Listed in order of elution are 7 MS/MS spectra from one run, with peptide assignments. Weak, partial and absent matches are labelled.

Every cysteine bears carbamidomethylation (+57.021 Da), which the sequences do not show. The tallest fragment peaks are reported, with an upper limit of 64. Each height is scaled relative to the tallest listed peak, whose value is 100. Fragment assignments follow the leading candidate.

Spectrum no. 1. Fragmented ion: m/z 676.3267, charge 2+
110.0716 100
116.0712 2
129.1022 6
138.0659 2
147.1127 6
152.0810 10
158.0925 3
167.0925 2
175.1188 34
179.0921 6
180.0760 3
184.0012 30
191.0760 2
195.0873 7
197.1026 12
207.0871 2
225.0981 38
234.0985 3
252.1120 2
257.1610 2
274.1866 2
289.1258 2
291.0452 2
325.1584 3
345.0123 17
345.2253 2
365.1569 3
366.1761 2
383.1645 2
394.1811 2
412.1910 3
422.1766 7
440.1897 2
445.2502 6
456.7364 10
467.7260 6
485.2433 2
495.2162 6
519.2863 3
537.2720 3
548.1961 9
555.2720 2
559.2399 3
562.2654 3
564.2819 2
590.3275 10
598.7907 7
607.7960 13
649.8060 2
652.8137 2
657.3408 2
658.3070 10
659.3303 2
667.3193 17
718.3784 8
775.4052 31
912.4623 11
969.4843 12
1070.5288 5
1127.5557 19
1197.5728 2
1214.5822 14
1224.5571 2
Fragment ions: {"imm. H": 110.07, "y(1)-NH3": 158.09, "internal GH-CO": 167.09, "y(1)": 175.12, "internal GH": 195.09, "a(2)": 197.10, "b(2)-H2O": 207.09, "b(2)": 225.10, "y(2)-NH3": 257.16, "y(2)": 274.19, "y(3)": 345.23, "b(4)-H2O": 365.16, "b(4)": 383.16, "internal HGQA": 394.18, "a(5)": 412.19, "b(5)-H2O": 422.18, "b(5)": 440.19, "y(9) 2+": 456.74, "y(10) 2+": 485.24, "b(11)-H2O 2+": 495.22, "y(5)": 519.29, "y(12)-H2O 2+": 555.27, "b(6)-H2O": 559.24, "y(12) 2+": 564.28, "y(6)": 590.33, "y(13)-H2O 2+": 598.79, "y(13) 2+": 607.80, "p-H2O 2+": 667.32, "y(7)": 718.38, "y(8)": 775.41, "y(9)": 912.46, "y(10)": 969.48, "y(11)": 1070.53, "y(12)": 1127.56, "y(13)-NH3": 1197.57, "y(13)": 1214.58}
Proposed sequence: HSGTGHGQASSAVR
Estimated probability: 0.99
Share of listed intensity explained: 73% | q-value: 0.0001 | Precursor neutral mass: 1350.639 Da

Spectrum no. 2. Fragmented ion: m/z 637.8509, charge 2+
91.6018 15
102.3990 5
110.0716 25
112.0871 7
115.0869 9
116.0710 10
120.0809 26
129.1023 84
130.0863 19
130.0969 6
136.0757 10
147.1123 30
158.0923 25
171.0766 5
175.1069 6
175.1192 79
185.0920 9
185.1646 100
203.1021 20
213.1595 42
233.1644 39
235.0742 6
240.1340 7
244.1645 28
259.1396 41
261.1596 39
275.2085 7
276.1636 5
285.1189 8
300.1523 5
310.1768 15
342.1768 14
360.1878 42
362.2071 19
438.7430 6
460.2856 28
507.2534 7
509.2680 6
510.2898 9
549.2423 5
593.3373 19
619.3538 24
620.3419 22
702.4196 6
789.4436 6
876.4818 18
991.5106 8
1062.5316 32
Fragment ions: {"y(1)-H2O": 129.10, "y(1)-NH3": 130.09, "y(1)": 147.11, "a(2)": 185.16, "b(2)": 213.16, "y(2)": 275.21, "y(8) 2+": 438.74, "y(4)": 460.29, "y(6)": 702.42, "y(7)": 789.44, "y(8)": 876.48, "y(9)": 991.51, "y(10)": 1062.53}
Proposed sequence: VLADSSLEGQKK
Estimated probability: 0.99
Share of listed intensity explained: 39% | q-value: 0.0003 | Precursor neutral mass: 1273.687 Da

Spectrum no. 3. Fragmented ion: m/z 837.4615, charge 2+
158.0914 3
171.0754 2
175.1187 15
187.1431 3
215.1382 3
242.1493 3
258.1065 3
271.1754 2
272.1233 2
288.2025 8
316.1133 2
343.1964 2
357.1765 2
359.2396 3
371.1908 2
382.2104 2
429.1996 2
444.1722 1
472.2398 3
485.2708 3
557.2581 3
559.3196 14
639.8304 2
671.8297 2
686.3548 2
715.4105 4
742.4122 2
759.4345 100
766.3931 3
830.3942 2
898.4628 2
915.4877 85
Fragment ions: {"y(1)-NH3": 158.09, "y(1)": 175.12, "b(2)": 242.15, "y(2)-NH3": 271.18, "y(2)": 288.20, "a(3)": 343.20, "b(3)": 371.19}
Proposed sequence: QLEMSAEAERLKLR
Estimated probability: 0.25
Close rivals: GAPVSVYQLVVKEER (0.05); something unlisted (0.70)
Precursor neutral mass: 1672.908 Da

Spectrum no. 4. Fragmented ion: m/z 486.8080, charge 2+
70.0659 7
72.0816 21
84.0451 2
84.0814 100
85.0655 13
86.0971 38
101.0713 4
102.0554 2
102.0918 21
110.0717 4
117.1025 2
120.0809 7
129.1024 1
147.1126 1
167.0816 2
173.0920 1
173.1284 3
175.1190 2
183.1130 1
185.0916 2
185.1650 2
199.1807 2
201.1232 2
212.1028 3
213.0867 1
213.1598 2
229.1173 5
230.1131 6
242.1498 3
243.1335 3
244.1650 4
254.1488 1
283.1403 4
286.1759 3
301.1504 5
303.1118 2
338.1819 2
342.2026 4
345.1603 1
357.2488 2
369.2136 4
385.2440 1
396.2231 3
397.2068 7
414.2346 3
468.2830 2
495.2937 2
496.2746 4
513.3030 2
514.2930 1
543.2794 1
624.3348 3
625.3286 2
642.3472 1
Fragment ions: {"imm. K-NH3": 84.08, "imm. L/I": 86.10, "y(1)-H2O": 129.10, "y(1)": 147.11, "b(2)": 173.09, "y(2)-NH3": 201.12, "b(3)": 286.18, "b(5)-H2O": 496.27, "b(5)": 514.29}
Proposed sequence: TALDIKIAK
Estimated probability: 0.90
Share of listed intensity explained: 47% | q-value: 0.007 | Precursor neutral mass: 971.601 Da

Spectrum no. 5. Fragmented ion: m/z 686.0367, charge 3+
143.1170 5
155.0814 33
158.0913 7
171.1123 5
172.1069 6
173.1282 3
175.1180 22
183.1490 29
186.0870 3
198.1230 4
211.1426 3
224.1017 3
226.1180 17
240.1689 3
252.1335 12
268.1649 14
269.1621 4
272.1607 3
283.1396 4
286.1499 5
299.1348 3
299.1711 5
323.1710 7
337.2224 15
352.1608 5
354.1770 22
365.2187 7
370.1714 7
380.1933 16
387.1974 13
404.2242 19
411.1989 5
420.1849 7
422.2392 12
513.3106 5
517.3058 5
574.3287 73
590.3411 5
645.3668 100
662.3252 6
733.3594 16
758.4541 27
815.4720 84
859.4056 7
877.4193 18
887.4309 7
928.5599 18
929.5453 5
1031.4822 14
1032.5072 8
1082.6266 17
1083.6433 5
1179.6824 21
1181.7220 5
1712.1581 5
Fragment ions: {"internal LG-CO": 143.12, "internal PG": 155.08, "y(1)-NH3": 158.09, "internal LG": 171.11, "y(1)": 175.12, "internal PL-CO": 183.15, "internal QG": 186.09, "internal PL": 211.14, "b(3)-H2O": 224.10, "internal PGA": 226.12, "internal GPP": 252.13, "internal GPL": 268.16, "internal GIT": 272.16, "internal QGP": 283.14, "y(3)-NH3": 286.15, "b(4)": 299.13, "internal GIAG": 299.17, "internal PPGA": 323.17, "b(5)-H2O": 352.16, "internal PGAQ": 354.18, "internal PGPL": 365.22, "b(5)": 370.17, "internal QGPP": 380.19, "y(4)-NH3": 387.20, "y(4)": 404.22, "internal PGAQG": 411.20, "internal PGPLG": 422.24, "y(11) 2+": 513.31, "y(5)": 517.31, "y(6)": 574.33, "y(13) 2+": 590.34, "y(7)": 645.37, "y(8)": 758.45, "y(9)": 815.47, "b(11)-H2O": 859.41, "b(11)": 877.42, "y(10)": 928.56, "b(13)": 1031.48, "y(12)": 1082.63, "y(13)": 1179.68}
Proposed sequence: GSPGAQGPPGAPGPLGIAGITGAR
Estimated probability: 0.99
Share of listed intensity explained: 87% | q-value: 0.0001 | Precursor neutral mass: 2055.088 Da

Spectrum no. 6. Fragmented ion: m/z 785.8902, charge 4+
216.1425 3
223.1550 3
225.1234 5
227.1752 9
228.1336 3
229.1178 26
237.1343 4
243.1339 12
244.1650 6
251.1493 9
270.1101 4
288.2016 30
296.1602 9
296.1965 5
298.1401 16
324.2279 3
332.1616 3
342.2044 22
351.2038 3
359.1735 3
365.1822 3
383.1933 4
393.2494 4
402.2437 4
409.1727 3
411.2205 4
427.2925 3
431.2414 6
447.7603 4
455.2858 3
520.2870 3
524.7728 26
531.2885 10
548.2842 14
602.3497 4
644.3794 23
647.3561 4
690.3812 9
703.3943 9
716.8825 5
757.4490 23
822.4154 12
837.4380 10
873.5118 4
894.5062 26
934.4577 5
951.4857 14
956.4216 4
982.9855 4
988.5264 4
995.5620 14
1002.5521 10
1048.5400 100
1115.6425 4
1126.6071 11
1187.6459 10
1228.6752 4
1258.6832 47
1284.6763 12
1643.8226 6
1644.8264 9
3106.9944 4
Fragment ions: {"b(2)-H2O": 225.12, "b(2)": 243.13, "y(2)": 288.20, "b(3)-H2O": 296.16, "internal EPA": 298.14, "internal YAP": 332.16, "b(4)-H2O": 383.19, "y(3)": 402.24, "internal PAEL": 411.22, "y(7) 2+": 447.76, "y(4)": 531.29, "internal PAELH": 548.28, "y(5)": 644.38, "y(6)": 757.45, "y(14) 2+": 822.42, "y(7)": 894.51, "y(17) 2+": 982.99, "y(8)": 995.56, "y(9)": 1126.61, "y(11)": 1284.68, "y(14)": 1643.82, "y(14) 13C": 1644.83}
Proposed sequence: EIASEPAELHVSYAPDFGTMTHLLENLR
Estimated probability: 0.90
Share of listed intensity explained: 39% | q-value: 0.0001 | Precursor neutral mass: 3139.532 Da

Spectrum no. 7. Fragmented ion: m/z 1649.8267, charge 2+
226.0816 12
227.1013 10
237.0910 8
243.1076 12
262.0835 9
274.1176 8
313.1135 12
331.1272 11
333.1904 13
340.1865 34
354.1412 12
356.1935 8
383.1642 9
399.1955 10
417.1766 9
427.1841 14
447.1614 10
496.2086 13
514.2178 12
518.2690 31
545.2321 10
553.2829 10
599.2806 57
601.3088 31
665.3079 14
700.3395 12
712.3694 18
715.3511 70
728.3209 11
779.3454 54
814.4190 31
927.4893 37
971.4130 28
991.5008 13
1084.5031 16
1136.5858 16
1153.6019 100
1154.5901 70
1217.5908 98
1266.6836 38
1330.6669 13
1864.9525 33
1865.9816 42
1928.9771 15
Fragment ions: {"b(2)-H2O": 226.08, "b(3)-H2O": 313.11, "b(3)": 331.13, "y(2)": 333.19, "internal IPE": 340.19, "internal NQL": 356.19, "b(4)-NH3": 427.18, "internal NM[Oxidation]GQ": 447.16, "b(5)-NH3": 514.22, "y(4)": 518.27, "internal PLSWD": 599.28, "y(5)-CH4SO": 601.31, "y(5)": 665.31, "y(6)-CH4SO": 715.35, "b(7)-H2O": 728.32, "y(6)": 779.35, "y(7)-CH4SO": 814.42, "b(9)-NH3": 971.41, "y(8)": 991.50, "b(10)-NH3": 1084.50, "y(10)-CH4SO": 1153.60, "y(10)": 1217.59, "y(11)-CH4SO": 1266.68, "y(11)": 1330.67, "y(16)-CH4SO": 1864.95, "y(16)": 1928.98}
Proposed sequence: QDSLSSQNQLGVLPLSWDIPELVNM[Oxidation]GQWK
Estimated probability: 0.90
Share of listed intensity explained: 71% | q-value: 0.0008 | Precursor neutral mass: 3297.639 Da

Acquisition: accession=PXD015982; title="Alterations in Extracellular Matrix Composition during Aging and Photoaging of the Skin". Taxon: Homo sapiens. Cryo-milled skin was extracted step-wise into a cellular fraction (NaCl/CHAPS), a soluble ECM fraction (chaotrope) and an insoluble ECM fraction (CNBr digest). Each fraction was digested by FASP with trypsin and analysed by nanoLC C18 120-min gradient on an LTQ Orbitrap Velos with top-20 CID. Conditions of this sample: material: skin, hip; extract: cellular fraction (NaCl/CHAPS). Protease used: trypsin. Note that the instrument was LTQ Orbitrap Velos.